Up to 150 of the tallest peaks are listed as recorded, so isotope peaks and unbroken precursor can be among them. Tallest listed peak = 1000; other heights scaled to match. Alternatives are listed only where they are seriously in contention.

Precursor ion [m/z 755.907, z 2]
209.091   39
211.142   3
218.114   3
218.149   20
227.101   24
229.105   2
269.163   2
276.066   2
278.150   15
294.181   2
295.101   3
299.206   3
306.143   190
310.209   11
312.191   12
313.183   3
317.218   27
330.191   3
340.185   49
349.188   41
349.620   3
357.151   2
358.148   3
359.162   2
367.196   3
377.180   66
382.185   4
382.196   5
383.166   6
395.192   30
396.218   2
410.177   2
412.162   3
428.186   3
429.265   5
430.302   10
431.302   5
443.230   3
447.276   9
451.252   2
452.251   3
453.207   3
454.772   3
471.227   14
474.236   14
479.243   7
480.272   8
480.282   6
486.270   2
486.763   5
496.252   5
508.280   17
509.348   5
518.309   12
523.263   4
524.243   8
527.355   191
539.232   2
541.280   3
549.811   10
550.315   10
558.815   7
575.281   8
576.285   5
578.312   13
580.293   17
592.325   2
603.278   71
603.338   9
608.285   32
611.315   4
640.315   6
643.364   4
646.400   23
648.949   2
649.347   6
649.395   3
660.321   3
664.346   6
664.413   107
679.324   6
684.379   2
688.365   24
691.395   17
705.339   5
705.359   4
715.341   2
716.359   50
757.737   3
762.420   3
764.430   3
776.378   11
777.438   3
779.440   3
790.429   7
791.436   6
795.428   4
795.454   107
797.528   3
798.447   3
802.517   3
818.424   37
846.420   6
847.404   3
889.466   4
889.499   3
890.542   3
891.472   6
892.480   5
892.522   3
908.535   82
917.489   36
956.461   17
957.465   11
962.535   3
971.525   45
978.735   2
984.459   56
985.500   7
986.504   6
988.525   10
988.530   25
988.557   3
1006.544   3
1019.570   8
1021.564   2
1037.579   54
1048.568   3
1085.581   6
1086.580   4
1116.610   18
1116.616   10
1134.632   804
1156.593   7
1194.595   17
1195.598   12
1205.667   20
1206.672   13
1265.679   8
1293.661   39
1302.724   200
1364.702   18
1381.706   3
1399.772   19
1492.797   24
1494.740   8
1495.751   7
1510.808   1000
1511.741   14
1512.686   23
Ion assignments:
- y2 +AK, 218.149
- y3 +V, 317.218
- y4 +L, 430.302
- y5 +P, 527.355
- y6 +H, 664.413
- y7 +M, 795.454
- y8 +I, 908.535
- y8++, 454.772
- y9 +E, 1037.579
- y10 +P, 1134.632
- y11 +A, 1205.667
- y11++, 603.338
- y12 +P, 1302.724
- y13 +P, 1399.772
- b2 +(-17.03)-QP, 209.091
- b3 +P, 306.143
- b4 +A, 377.180
- b5 +P, 474.236
- b6 +E, 603.278
- b7 +I, 716.359
- b8 +M, 847.404
- b9 +H, 984.459
- b11 +PL, 1194.595
- b12 +V, 1293.661
- b13 +A, 1364.702
- y3-H2O, 299.206
- y9-H2O, 1019.570
- y10-H2O, 1116.610
- y10-H2O++, 558.815
- a3, 278.150
- a4, 349.188
- a6, 575.281
- a7, 688.365
- a9, 956.461
- precursor, 1510.808
- int. PL, 211.142
- int. PE, 227.101
- int. PLV, 310.209
- int. PEI, 340.185
- int. PAPE, 395.192
- int. PEIM, 471.227
- int. IMHP, 479.243
- int. PEIMH, 608.285
- int. PEIMHP, 705.339
- y4 iso1, 431.302
- a6 iso1, 576.285
- a9 iso1, 957.465
- b11 iso1, 1195.598
- y11 iso1, 1206.672
Peptide: (-17.03)-QPPAPEIMHPLVAK, 99%
Share of listed intensity explained: 84% | Bond coverage: 13 of 13 | Protein: Pyruvate, phosphate dikinase (CCNA_01538, A0A0H3C7L8)

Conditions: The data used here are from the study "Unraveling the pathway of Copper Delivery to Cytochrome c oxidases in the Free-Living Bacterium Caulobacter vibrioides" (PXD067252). The sample under study is from Caulobacter vibrioides NA1000. The sample: strain: NA1000; material: whole cells. Proteins were digested with trypsin. Measured on timsTOF Pro.